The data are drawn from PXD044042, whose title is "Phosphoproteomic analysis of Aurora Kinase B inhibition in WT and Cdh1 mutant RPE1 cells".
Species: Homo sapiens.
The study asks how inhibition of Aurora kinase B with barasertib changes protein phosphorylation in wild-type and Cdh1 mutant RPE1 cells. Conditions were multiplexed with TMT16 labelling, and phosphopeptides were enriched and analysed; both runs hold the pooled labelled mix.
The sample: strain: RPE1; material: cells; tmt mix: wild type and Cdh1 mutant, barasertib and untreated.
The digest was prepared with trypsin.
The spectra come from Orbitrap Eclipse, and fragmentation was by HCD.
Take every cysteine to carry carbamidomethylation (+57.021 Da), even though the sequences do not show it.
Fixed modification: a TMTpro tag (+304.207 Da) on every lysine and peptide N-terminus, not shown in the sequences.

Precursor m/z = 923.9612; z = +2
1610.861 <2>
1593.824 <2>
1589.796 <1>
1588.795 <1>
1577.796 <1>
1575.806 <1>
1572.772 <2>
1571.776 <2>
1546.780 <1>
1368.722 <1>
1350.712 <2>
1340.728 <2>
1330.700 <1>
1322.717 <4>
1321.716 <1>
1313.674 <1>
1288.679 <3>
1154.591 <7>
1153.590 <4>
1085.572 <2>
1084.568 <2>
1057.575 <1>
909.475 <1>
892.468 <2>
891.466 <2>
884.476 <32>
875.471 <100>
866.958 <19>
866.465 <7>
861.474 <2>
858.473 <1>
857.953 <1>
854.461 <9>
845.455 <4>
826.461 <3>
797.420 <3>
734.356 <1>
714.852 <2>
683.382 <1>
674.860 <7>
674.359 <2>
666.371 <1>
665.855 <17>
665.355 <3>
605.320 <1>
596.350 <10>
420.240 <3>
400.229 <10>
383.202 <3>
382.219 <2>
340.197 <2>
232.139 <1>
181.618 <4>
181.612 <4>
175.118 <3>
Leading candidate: DAGGPRPES(ph)PVPAGR
Match probability: 90%
Modifications: phosphorylation on S9
Chemical formula: C69[13C]7H125N22[15N]2O27P
Monoisotopic mass: 1845.9059 Da
Mass error: +1.0 ppm
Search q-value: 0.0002
Source protein: Phosphatidylserine synthase 2 (PTDSS2, Q9BVG9)
Order not fixed by the main ion series: A2-G4, P5-R6, P7-E8, P10-V11, P12-A13
Explained peaks:
175.118,y1 +R
232.139,y2 +G
400.229,y4 +PA
596.350,y6 +PV
420.240,b1 +D
605.320,b4 +AGG
858.473,b6 +PR
1084.568,b8 +PE
382.219,y4-H2O
383.202,y4-NH3
891.466,y9-H3PO4
665.355,y14-H3PO4^2+
1153.590,b9-H3PO4
892.468,y9-H3PO4 M+1
1085.572,b8 M+1